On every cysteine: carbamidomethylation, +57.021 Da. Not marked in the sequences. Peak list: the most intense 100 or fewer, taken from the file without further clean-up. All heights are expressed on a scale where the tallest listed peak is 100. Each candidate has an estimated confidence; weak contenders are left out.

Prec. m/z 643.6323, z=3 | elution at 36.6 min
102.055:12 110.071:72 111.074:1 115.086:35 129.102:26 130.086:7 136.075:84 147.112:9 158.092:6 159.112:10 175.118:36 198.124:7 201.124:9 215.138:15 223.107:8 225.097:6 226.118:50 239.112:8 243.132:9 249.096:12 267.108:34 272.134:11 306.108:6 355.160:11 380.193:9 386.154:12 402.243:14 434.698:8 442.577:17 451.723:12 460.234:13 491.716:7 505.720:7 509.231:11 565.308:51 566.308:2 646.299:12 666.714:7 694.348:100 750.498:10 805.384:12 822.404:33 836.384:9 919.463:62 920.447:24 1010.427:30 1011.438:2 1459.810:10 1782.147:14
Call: IEHEHSYNPQEYLNR
Est. probability: 0.99
Other contenders: none in contention
Modified residues: none
Bonds covered: 10 of 14
Protein: Alpha-1,4 glucan phosphorylase (HMPREF9195_00355, A0AA87NN68)
Location: 697-711
Precursor neutral mass: 1927.875 Da
Order taken from the database: I1-E2, S6-N8, L13-N14
Labelled peaks: 102.055 immonium E, 110.071 immonium H, 111.074 immonium H 13C, 136.075 immonium Y, 158.092 y1-NH3, 175.118 y1, 198.124 internal PQ-CO, 215.138 a2, 225.097 internal HS, 226.118 internal PQ, 239.112 internal EH-CO, 243.132 b2, 249.096 internal EH-H2O, 267.108 internal EH, 272.134 y2-NH3, 355.160 internal PQE, 380.193 b3, 402.243 y3, 451.723 y7-NH3²⁺, 460.234 y7²⁺, 505.720 b8²⁺, 509.231 b4, 565.308 y4, 566.308 y4 13C, 646.299 b5, 694.348 y5, 805.384 y6-NH3, 822.404 y6, 919.463 y7, 1010.427 b8, 1011.438 b8 13C

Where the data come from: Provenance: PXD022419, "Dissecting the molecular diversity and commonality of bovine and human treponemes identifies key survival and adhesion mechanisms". Experimental condition: material: cell pellet. Protein cleavage by trypsin. Analysis was carried out on Q Exactive.